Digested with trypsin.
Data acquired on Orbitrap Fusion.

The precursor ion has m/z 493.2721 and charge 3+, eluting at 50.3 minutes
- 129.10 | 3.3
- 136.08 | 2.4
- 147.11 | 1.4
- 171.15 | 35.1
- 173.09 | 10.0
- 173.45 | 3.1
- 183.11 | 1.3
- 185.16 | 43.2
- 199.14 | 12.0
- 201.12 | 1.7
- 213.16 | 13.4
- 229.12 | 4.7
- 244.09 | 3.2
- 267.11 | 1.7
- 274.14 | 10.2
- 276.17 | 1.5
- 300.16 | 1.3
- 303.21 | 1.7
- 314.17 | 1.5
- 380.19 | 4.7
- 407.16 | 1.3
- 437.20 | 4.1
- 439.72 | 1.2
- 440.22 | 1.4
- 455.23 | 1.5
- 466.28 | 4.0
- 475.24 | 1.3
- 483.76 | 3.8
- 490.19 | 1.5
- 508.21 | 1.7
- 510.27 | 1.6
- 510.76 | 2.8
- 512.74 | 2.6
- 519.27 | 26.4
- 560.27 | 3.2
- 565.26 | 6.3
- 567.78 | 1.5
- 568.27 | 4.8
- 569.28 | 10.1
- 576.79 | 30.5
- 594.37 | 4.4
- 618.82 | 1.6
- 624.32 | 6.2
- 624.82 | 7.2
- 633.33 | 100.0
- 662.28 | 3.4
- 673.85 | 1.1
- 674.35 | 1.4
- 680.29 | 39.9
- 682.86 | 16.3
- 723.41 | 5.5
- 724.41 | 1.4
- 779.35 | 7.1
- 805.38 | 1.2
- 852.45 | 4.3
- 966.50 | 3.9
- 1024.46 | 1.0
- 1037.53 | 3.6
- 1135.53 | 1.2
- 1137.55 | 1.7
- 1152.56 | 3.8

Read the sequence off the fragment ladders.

The precursor m/z of 493.2721 at charge 3+ translates to a neutral mass of 1476.794 Da.

y series read C-terminus first; origin at water plus a proton (19.018):
y1 147.11: +128.09 = K
y2 303.21: +156.10 = R
y3 466.28: +163.07 = Y
y4 594.37: +128.09 = K
y5 723.41: +129.04 = E
y6 852.45: +129.04 = E
y7 966.50: +114.05 = N
y8 1037.53: +71.03 = A
y9 1152.56: +115.03 = D
From the last y ion to the intact peptide (MH+): 325.24 = unidentified residues

Result: [gap 325.24]DANEEKYRK, incomplete where a mass is shown.

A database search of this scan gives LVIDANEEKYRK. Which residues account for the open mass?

LVI accounts for the 325.24 gap (calc. 325.237).
Whole peptide: calculated 1476.794 Da, measured 1476.794.

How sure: confident
Fragment matches:
633.33	y10^2+
185.16	a2
576.79	y9^2+
519.27	y8^2+
682.86	y11^2+
213.16	b2
624.82	y10-17^2+
624.32	y10-18^2+
723.41	y5
568.27	y9-17^2+
229.12	internal ID
594.37	y4
852.45	y6
466.28	y3
966.50	y7
483.76	y7^2+
1152.56	y9
1037.53	y8
129.10	y1-18
244.09	internal NE
510.76	y8-17^2+
136.08	immonium Y
303.21	y2
201.12	internal ID-28
510.27	y8-18^2+
567.78	y9-18^2+
147.11	y1
674.35	y11-17^2+
475.24	y7-17^2+
300.16	internal IDA
1135.53	y9-17
673.85	y11-18^2+